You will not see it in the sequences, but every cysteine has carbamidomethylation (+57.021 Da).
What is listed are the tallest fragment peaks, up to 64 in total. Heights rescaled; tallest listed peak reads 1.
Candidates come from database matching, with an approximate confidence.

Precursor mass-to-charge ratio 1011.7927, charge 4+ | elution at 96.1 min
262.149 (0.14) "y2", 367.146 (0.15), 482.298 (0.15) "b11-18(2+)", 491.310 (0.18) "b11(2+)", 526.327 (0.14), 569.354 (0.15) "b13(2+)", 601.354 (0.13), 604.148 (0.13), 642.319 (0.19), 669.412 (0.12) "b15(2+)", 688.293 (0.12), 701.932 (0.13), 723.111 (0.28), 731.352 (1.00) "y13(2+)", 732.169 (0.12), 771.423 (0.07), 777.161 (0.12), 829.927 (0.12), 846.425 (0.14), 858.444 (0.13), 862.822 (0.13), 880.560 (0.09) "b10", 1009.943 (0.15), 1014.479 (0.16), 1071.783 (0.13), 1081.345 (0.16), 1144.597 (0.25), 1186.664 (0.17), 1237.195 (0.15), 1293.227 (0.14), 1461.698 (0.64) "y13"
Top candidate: KGGLIGLAAVTVGLSTEAAQYLEQIVPPVINSFSDQDSR (low, 60%)

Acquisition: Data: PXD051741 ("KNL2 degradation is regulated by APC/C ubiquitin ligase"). Taxonomy: Arabidopsis thaliana. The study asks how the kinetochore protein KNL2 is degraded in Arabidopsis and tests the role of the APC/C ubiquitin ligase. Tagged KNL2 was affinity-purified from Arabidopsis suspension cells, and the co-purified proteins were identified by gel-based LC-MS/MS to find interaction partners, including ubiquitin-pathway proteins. Sample details: extract: IgG bead affinity purification, in-gel tryptic digest. The protein sample was treated with trypsin for digestion. Run on maXis.